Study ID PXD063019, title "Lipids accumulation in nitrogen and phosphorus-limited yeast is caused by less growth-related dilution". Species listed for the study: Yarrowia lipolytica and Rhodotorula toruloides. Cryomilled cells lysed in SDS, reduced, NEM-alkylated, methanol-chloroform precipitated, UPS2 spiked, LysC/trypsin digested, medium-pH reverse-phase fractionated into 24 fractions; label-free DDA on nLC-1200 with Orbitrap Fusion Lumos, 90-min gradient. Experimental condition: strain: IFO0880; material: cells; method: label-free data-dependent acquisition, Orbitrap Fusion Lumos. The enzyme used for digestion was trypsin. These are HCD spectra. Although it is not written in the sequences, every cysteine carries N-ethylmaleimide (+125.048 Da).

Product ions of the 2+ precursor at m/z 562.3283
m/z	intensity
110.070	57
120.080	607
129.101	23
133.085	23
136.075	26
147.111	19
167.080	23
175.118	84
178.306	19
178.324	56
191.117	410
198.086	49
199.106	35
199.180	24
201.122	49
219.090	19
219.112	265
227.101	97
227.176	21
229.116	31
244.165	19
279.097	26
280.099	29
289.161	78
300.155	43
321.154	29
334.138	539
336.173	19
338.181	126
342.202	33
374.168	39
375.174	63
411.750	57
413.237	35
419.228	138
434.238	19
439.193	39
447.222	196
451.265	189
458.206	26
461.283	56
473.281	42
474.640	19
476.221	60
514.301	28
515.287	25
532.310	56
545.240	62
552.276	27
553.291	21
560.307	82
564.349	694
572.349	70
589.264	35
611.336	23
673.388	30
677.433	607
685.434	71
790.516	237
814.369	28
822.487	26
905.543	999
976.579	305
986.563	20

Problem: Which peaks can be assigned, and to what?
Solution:
y1+ +R: 175.118
y2+ +Y: 338.181
y3+ +L: 451.265
y4+ +L: 564.349
y5+ +I: 677.433
y6+ +L: 790.516
y7+ +D: 905.543
y8+ +A: 976.579
b2+ +FA: 219.112
b3+ +D: 334.138
b4+ +L: 447.222
b5+ +I: 560.307
b6+ +L: 673.388
y2-NH3+: 321.154
y3-NH3+: 434.238
a2+: 191.117
a4+: 419.228
a5+: 532.310
internal-LI-CO: 199.180
internal-DL-CO: 201.122
internal-LI: 227.176
internal-DL: 229.116
internal-ADL: 300.155
internal-DLI: 342.202
internal-ADLI: 413.237
F immonium: 120.080
Y immonium: 136.075

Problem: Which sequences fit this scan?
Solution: FADLILLYR, 0.99

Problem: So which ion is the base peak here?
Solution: m/z 905.543 = y7+; the last 7 residues (DLILLYR), charge 1+.

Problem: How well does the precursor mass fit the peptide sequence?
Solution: By calculation the m/z is 562.3291, which means an error of -1.5 ppm.

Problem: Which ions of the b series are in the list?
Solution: b2, b3, b4, b5 and b6.

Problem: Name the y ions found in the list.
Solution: y1, y2, y3, y4, y5, y6, y7 and y8.